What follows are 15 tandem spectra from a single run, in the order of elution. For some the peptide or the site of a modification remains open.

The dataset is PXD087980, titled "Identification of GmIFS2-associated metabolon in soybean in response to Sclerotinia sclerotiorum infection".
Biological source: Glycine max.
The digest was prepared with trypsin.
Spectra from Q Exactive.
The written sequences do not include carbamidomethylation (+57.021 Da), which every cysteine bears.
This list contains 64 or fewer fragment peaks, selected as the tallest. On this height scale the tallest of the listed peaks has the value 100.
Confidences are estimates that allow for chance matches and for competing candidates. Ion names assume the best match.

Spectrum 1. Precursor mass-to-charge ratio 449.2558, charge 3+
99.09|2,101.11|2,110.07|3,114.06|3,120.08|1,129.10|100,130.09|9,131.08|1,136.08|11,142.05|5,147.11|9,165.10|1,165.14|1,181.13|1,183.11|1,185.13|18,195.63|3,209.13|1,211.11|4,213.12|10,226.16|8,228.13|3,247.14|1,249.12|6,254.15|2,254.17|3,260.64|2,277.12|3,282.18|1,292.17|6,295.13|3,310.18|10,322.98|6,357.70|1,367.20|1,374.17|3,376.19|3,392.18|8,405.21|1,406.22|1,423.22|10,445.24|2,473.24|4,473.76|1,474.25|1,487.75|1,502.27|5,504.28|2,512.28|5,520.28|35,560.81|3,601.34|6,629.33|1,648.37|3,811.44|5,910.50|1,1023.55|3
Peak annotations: none made
Possible sequences: unassigned

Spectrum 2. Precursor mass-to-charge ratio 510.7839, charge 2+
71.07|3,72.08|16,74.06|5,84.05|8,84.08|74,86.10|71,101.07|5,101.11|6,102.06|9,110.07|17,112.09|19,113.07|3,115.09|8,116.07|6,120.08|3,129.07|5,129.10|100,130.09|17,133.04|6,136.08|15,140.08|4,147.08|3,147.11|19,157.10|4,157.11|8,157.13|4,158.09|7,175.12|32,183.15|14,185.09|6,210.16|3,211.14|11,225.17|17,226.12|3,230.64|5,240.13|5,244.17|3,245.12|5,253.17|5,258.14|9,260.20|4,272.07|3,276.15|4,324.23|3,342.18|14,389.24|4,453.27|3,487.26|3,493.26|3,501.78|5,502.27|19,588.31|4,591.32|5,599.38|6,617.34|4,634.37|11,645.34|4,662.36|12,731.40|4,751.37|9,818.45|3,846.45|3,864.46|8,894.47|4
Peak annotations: 175.12 -> y1 +R | 487.26 -> y4 +QSP | 864.46 -> y7 +YTL | 662.36 -> b5 | 846.45 -> b7 +SP | 157.11 -> y1-H2O | 158.09 -> y1-NH3 | 342.18 -> y3-NH3 | 645.34 -> b5-NH3 | 634.37 -> a5 | 818.45 -> a7 | 501.78 -> p-H2O^2 | 502.27 -> p-NH3^2 | 74.06 -> immonium T | 84.05 -> immonium Q-NH3 | 86.10 -> immonium L/I | 101.07 -> immonium Q | 112.09 -> immonium R-NH3 | 136.08 -> immonium Y
Possible sequences:
#1 RYTLQSPR (tentative)

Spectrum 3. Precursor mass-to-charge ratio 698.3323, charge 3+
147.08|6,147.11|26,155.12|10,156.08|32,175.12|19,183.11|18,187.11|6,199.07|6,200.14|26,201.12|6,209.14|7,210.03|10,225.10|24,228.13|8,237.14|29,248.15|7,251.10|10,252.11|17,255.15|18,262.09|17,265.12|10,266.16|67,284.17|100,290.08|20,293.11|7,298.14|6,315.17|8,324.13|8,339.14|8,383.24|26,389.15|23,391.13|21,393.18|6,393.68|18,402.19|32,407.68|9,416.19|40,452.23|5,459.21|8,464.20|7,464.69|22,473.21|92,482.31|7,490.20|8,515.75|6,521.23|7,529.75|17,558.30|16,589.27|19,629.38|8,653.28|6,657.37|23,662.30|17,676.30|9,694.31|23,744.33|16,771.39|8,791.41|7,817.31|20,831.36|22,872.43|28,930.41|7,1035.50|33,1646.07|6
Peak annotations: 147.11 -> y1 +K | 284.17 -> y2 +H | 383.24 -> y3 +V | 482.31 -> y4 +V | 771.39 -> y6 +CE | 872.43 -> y7 +T | 1035.50 -> y8 +Y | 200.14 -> b2 +KA | 315.17 -> b3 +D | 694.31 -> b6 +YES | 831.36 -> b7 +H | 416.19 -> b7^2 | 473.21 -> b8^2 +N | 529.75 -> b9^2 +L | 266.16 -> y2-H2O | 183.11 -> b2-NH3 | 298.14 -> b3-NH3 | 589.27 -> b5-H2O | 676.30 -> b6-H2O | 339.14 -> b6-NH3^2 | 407.68 -> b7-NH3^2 | 464.20 -> b8-H2O^2 | 464.69 -> b8-NH3^2 | 521.23 -> b9-NH3^2 | 209.14 -> int(VH-CO) | 225.10 -> int(SH) | 228.13 -> int(NL) | 237.14 -> int(VH) | 252.11 -> int(HN) | 262.09 -> int(TC) | 265.12 -> int(YT) | 290.08 -> int(CE) | 293.11 -> int(YE) | 389.15 -> int(CEV) | 391.13 -> int(TCE) | 452.23 -> int(SHNL) | 490.20 -> int(TCEV)
Possible sequences:
#1 KADYESHNLYTCEVVHK (firm)
Modified residues: only the fixed ones; Precursor mass error: +3.2 ppm; Intensity explained: 71%; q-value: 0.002

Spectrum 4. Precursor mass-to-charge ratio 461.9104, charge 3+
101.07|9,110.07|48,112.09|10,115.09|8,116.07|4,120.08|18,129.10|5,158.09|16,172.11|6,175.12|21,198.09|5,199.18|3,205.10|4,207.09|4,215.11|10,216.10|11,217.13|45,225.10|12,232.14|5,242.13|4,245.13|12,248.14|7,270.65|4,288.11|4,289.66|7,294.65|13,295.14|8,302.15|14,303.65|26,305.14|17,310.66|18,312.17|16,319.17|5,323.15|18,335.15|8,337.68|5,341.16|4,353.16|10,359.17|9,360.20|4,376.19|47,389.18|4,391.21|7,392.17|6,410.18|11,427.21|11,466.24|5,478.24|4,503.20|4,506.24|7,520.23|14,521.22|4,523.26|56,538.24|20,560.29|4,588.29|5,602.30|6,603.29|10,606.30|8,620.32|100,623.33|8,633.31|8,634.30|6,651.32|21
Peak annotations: 175.12 -> y1 +R | 232.14 -> y2 +G | 319.17 -> y3 +S | 376.19 -> y4 +G | 523.26 -> y5 +F | 620.32 -> y6 +P | 310.66 -> y6^2 | 323.15 -> b3 +GQH | 410.18 -> b4 +S | 538.24 -> b5 +Q | 651.32 -> b6 +L | 215.11 -> y2-NH3 | 302.15 -> y3-NH3 | 359.17 -> y4-NH3 | 506.24 -> y5-NH3 | 602.30 -> y6-H2O | 603.29 -> y6-NH3 | 305.14 -> b3-H2O | 392.17 -> b4-H2O | 520.23 -> b5-H2O | 633.31 -> b6-H2O | 158.09 -> a2 | 623.33 -> a6 | 198.09 -> int(SQ-H2O) | 205.10 -> int(FG) | 207.09 -> int(HS-H2O) | 216.10 -> int(SQ) | 217.13 -> int(PF-CO) | 225.10 -> int(HS) | 245.13 -> int(PF) | 335.15 -> int(QHS-H2O) | 353.16 -> int(QHS) | 389.18 -> int(PFGS) | 466.24 -> int(HSQL) | 101.07 -> immonium Q | 110.07 -> immonium H | 112.09 -> immonium R-NH3 | 120.08 -> immonium F
Possible sequences:
#1 GQHSQLLPFGSGR (fair)

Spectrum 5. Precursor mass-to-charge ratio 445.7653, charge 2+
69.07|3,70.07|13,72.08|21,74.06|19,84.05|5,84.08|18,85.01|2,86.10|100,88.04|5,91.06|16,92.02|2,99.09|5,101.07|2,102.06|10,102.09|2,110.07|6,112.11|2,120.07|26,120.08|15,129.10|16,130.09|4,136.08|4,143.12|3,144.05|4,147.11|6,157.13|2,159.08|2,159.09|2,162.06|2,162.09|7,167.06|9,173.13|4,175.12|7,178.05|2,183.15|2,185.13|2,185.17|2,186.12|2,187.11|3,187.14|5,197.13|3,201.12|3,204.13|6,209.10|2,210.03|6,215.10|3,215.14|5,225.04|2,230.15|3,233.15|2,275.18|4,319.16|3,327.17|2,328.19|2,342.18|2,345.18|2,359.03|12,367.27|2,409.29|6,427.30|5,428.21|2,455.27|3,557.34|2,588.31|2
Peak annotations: 120.07 -> y1 +T | 233.15 -> y2 +I | 230.15 -> b2 +TK | 345.18 -> b3 +D | 557.34 -> b5 +VL | 102.06 -> y1-H2O | 215.14 -> y2-H2O | 327.17 -> b3-H2O | 74.06 -> a1 | 187.11 -> int(DV-CO) | 215.10 -> int(DV) | 328.19 -> int(DVL) | 72.08 -> immonium V | 84.08 -> immonium K-NH3 | 86.10 -> immonium L/I | 88.04 -> immonium D
Possible sequences:
#1 TKDVLTIT (tentative)

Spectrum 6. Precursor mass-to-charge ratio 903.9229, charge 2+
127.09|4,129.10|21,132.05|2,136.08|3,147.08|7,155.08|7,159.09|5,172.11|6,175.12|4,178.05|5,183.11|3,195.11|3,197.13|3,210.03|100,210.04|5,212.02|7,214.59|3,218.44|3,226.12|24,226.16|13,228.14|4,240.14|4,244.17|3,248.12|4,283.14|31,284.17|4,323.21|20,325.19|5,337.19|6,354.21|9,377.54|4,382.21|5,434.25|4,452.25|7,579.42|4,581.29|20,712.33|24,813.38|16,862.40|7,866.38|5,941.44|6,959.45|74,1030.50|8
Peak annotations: 147.08 -> y1 +Q | 248.12 -> y2 +T | 862.40 -> y7 | 959.45 -> y8 +P | 155.08 -> b2 +GP | 283.14 -> b3 +Q | 382.21 -> b4 +V | 941.44 -> y8-H2O | 127.09 -> a2 | 354.21 -> a4 | 323.21 -> int(PPK) | 325.19 -> int(PQV) | 452.25 -> int(PPKE) | 581.29 -> int(PPKEE) | 712.33 -> int(PPKEEM) | 136.08 -> immonium Y
Possible sequences:
#1 GPQVYTMAPPKEEMTQ (firm)
Modified residues: none; Precursor mass error: -0.9 ppm; Intensity explained: 46%; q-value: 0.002

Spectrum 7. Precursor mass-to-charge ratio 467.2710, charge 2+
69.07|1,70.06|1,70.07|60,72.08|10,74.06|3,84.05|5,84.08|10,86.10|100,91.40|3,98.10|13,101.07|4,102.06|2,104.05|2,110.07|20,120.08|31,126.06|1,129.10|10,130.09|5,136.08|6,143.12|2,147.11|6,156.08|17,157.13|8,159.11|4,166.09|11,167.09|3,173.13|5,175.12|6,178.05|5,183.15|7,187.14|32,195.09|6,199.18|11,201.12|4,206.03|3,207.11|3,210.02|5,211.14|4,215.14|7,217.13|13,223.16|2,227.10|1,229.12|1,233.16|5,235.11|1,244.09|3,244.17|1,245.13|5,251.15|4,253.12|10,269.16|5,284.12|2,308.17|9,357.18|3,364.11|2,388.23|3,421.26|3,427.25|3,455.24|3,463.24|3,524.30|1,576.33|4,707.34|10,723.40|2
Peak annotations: 156.08 -> y1 +H | 269.16 -> y2 +L | 463.24 -> y4 +GH | 576.33 -> y5 +I | 723.40 -> y6 +F | 211.14 -> b2 +LP | 251.15 -> y2-H2O | 183.15 -> a2 | 167.09 -> int(GH-CO) | 195.09 -> int(GH) | 217.13 -> int(PF-CO) | 245.13 -> int(PF) | 308.17 -> int(IGH) | 421.26 -> int(IGHL) | 455.24 -> int(FIGH) | 70.07 -> immonium P | 86.10 -> immonium L/I | 110.07 -> immonium H | 120.08 -> immonium F
Possible sequences:
#1 LPFIGHLH (tentative)

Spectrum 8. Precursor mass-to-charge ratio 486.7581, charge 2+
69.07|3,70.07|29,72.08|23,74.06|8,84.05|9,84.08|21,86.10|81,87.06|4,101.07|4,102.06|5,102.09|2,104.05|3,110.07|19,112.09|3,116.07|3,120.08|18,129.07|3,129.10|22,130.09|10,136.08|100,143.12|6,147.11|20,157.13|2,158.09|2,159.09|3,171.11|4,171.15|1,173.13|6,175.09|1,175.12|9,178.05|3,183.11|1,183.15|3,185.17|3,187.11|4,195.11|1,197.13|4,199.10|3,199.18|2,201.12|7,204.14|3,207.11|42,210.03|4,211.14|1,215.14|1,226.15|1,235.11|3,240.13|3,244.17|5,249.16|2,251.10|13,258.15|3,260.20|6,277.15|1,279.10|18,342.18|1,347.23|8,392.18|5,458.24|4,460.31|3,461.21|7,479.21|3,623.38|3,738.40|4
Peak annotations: 147.11 -> y1 +K | 260.20 -> y2 +I | 347.23 -> y3 +S | 460.31 -> y4 +L | 623.38 -> y5 +Y | 738.40 -> y6 +D | 235.11 -> b2 +AY | 129.10 -> y1-H2O | 130.09 -> y1-NH3 | 207.11 -> a2 | 173.13 -> int(LS-CO) | 183.11 -> int(LS-H2O) | 201.12 -> int(LS) | 249.16 -> int(YL-CO) | 251.10 -> int(YD-CO) | 277.15 -> int(YL) | 279.10 -> int(YD) | 392.18 -> int(DYL) | 479.21 -> int(DYLS) | 84.08 -> immonium K-NH3 | 86.10 -> immonium L/I | 136.08 -> immonium Y
Possible sequences:
#1 AYDYLSIK (good)
Modified residues: none; Precursor mass error: +5.4 ppm; Intensity explained: 63%; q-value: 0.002

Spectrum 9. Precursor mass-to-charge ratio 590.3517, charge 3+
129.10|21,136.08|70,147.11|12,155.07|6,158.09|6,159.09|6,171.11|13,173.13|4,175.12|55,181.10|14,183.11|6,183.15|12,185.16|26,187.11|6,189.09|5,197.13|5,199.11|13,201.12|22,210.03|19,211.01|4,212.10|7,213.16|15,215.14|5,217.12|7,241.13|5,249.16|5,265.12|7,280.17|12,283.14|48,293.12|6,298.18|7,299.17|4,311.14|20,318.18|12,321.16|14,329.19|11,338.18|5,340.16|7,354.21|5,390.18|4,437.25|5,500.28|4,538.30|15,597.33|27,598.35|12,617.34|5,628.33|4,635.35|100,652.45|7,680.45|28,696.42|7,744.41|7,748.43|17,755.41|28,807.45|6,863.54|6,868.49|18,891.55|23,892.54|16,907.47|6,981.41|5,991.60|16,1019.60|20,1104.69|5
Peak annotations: 175.12 -> y1 +R | 338.18 -> y2 +Y | 437.25 -> y3 +V | 538.30 -> y4 +T | 635.35 -> y5 +P | 318.18 -> y5^2 | 748.43 -> y6 +L | 213.16 -> b2 +VL | 680.45 -> b6 | 891.55 -> b8 +PN | 1019.60 -> b9 +Q | 158.09 -> y1-NH3 | 321.16 -> y2-NH3 | 617.34 -> y5-H2O | 185.16 -> a2 | 652.45 -> a6 | 863.54 -> a8 | 171.11 -> int(PT-CO) | 173.13 -> int(TV-CO) | 181.10 -> int(PT-H2O) | 183.11 -> int(TV-H2O) | 197.13 -> int(LT-H2O) | 199.11 -> int(PT) | 201.12 -> int(TV) | 212.10 -> int(PN) | 215.14 -> int(LT) | 280.17 -> int(PTV-H2O) | 298.18 -> int(PTV) | 340.16 -> int(PNQ) | 136.08 -> immonium Y
Possible sequences:
#1 VLTRPLPNQLPTVYR at M+2 (firm)
Modified residues: none; Intensity explained: 59%

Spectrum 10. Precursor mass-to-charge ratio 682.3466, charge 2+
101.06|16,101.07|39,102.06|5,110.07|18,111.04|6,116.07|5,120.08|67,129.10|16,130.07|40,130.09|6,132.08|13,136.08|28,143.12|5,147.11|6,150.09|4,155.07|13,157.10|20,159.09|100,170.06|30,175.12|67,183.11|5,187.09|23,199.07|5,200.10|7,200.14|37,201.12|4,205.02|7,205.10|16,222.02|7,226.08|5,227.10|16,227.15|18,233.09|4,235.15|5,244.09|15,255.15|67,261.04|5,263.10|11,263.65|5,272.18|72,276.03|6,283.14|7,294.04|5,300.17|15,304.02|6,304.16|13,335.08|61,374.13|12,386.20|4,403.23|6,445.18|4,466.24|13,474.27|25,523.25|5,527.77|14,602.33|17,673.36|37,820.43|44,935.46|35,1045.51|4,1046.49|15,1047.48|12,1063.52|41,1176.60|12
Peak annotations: 175.12 -> y1 +R | 304.16 -> y2 +E | 403.23 -> y3 +V | 474.27 -> y4 +A | 602.33 -> y5 +Q | 673.36 -> y6 +A | 820.43 -> y7 +F | 935.46 -> y8 +D | 1063.52 -> y9 +Q | 1176.60 -> y10 +L | 300.17 -> b2 +WL | 386.20 -> y3-NH3 | 1045.51 -> y9-H2O | 1046.49 -> y9-NH3 | 523.25 -> y9-H2O^2 | 272.18 -> a2 | 200.10 -> int(AQ) | 244.09 -> int(QD) | 263.10 -> int(DF) | 101.07 -> immonium Q | 102.06 -> immonium E | 120.08 -> immonium F | 159.09 -> immonium W
Possible sequences:
#1 WLQDFAQAVER at M+1 (firm)
Modified residues: none; Intensity explained: 52%; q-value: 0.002

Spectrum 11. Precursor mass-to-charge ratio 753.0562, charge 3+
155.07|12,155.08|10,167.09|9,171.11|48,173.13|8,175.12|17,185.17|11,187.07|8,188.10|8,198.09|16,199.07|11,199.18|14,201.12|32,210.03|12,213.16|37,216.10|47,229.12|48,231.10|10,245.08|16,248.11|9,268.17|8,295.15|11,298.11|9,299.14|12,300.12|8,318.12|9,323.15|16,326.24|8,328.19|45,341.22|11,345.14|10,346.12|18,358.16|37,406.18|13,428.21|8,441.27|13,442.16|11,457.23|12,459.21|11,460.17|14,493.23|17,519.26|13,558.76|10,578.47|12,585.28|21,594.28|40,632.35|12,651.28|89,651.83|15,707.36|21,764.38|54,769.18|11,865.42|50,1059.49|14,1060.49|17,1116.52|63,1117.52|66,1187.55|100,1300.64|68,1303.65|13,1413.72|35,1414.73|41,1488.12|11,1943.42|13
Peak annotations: 175.12 -> y1 +R | 406.18 -> y3 +AC | 651.28 -> y6 +GTS | 764.38 -> y7 +I | 865.42 -> y8 +T | 1059.49 -> y10 +GH | 1116.52 -> y11 +G | 558.76 -> y11^2 | 1187.55 -> y12 +A | 1300.64 -> y13 +L | 1413.72 -> y14 +I | 707.36 -> y14^2 | 171.11 -> b2 +GL | 318.12 -> y2-NH3 | 493.23 -> y9-NH3^2 | 585.28 -> y12-H2O^2 | 185.17 -> int(LV-CO) | 188.10 -> int(NT-CO) | 198.09 -> int(NT-H2O) | 201.12 -> int(DL-CO) | 213.16 -> int(LV) | 216.10 -> int(NT) | 229.12 -> int(DL) | 231.10 -> int(TE) | 245.08 -> int(ED) | 323.15 -> int(AGGH) | 326.24 -> int(LVI) | 328.19 -> int(DLV) | 345.14 -> int(NTE) | 346.12 -> int(TED) | 358.16 -> int(EDL) | 441.27 -> int(DLVI) | 457.23 -> int(EDLV) | 459.21 -> int(TEDL) | 460.17 -> int(NTED) | 1060.49 -> y10 iso1 | 1117.52 -> y11 iso1 | 1414.73 -> y14 iso1
Possible sequences:
#1 GLNTEDLVILAGGHTIGTSACR at M+2 (good)
Modified residues: only the fixed ones; Intensity explained: 79%

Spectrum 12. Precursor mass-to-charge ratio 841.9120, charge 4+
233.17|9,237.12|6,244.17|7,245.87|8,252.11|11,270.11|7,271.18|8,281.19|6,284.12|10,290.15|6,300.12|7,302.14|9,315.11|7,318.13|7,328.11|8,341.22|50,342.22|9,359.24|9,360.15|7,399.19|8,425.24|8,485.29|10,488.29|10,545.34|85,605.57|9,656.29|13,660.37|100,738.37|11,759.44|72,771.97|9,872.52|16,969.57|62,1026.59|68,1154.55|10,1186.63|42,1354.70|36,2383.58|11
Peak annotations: 359.24 -> y3 +ALR | 545.34 -> y5 +SV | 660.37 -> y6 +D | 759.44 -> y7 +V | 872.52 -> y8 +L | 969.57 -> y9 +P | 485.29 -> y9^2 | 1026.59 -> y10 +G | 1186.63 -> y11 +C | 1354.70 -> y13 +PA | 271.18 -> y2-NH3 | 342.22 -> y3-NH3 | 270.11 -> b3-H2O | 252.11 -> int(HN) | 284.12 -> int(DPA) | 300.12 -> int(SET-H2O) | 315.11 -> int(CGP) | 318.13 -> int(SET) | 425.24 -> int(PLVD) | 656.29 -> int(PGKEED)
Possible sequences:
#1 AESETVEMLIHNPGKEEDPACGPLVDSVALR at M+1 (good)
#2 AESETVEMLIHN(deam)PGKEEDPACGPLVDSVALR (speculative)
Deamidation and a 13C precursor both add about 1 Da.
Modified residues: only the fixed ones; Intensity explained: 76%; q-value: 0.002

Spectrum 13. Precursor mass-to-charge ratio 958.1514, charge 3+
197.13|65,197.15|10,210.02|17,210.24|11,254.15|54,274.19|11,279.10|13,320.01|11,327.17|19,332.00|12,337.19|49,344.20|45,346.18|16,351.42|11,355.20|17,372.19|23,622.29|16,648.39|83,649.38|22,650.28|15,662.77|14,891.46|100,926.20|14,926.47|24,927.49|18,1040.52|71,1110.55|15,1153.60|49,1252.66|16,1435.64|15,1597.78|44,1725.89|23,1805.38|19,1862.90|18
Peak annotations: 274.19 -> y2 +VR | 648.39 -> y5 +QVF | 926.47 -> y7 +YD | 1040.52 -> y8 +N | 1153.60 -> y9 +L | 1252.66 -> y10 +V | 1597.78 -> y13 +SEE | 1862.90 -> y15 +HQ | 254.15 -> int(PVG)
Possible sequences:
#1 GQPVGTIAAVDHQSEEVLNYDQVFVR at M+1 (good)
Modified residues: none; Intensity explained: 39%; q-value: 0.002

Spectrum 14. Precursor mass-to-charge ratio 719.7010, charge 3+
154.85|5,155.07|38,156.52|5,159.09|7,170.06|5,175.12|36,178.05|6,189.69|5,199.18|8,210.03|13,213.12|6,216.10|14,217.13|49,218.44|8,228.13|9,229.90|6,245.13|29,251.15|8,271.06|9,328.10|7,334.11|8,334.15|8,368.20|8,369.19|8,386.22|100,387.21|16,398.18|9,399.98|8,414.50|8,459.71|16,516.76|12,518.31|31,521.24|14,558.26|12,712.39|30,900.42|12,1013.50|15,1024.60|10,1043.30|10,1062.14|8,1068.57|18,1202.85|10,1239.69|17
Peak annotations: 175.12 -> y1 +R | 386.22 -> y3 +PN | 558.26 -> y5 +GD | 900.42 -> y8 +VQD | 1013.50 -> y9 +I | 245.13 -> b2 +PF | 521.24 -> b4 +FE | 459.71 -> b7^2 +PYH | 368.20 -> y3-H2O | 369.19 -> y3-NH3 | 217.13 -> a2 | 228.13 -> int(VQ) | 251.15 -> int(HL) | 398.18 -> int(PYH)
Possible sequences:
#1 PFFEPYHLIIVQDGDPNR (good)
Modified residues: none; Precursor mass error: +5.6 ppm; Intensity explained: 49%; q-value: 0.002

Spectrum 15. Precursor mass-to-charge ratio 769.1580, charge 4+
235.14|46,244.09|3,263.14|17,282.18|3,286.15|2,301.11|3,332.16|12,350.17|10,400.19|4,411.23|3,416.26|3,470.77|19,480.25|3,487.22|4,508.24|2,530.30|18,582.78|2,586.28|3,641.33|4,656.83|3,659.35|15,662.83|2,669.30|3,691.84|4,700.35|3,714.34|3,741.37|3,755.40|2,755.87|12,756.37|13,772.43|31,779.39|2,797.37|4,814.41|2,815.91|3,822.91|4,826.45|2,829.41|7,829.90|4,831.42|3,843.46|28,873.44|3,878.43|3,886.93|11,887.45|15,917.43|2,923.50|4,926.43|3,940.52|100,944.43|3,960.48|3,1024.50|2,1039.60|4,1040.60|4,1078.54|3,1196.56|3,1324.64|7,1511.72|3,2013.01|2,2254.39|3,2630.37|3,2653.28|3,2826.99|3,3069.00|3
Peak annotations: 416.26 -> y3 +IQR | 530.30 -> y4 +N | 659.35 -> y5 +E | 772.43 -> y6 +L | 843.46 -> y7 +A | 940.52 -> y8 +P | 470.77 -> y8^2 | 1039.60 -> y9 +V | 263.14 -> b2 +YV | 350.17 -> b3 +S | 822.91 -> b15^2 | 886.93 -> b16^2 +Q | 960.48 -> b17^2 +F | 286.15 -> y2-NH3 | 826.45 -> y7-NH3 | 923.50 -> y8-NH3 | 332.16 -> b3-H2O | 480.25 -> b9-NH3^2 | 878.43 -> b16-NH3^2 | 235.14 -> a2 | 244.09 -> int(NE) | 282.18 -> int(PAL) | 301.11 -> int(GNE) | 400.19 -> int(VGNE) | 411.23 -> int(PALE) | 669.30 -> int(PEHSFA) | 1040.60 -> y9 iso1
Possible sequences:
#1 YVSVGNEVKPEHSFAQFLVPALENIQR at M+2 (good)
Modified residues: none; Intensity explained: 71%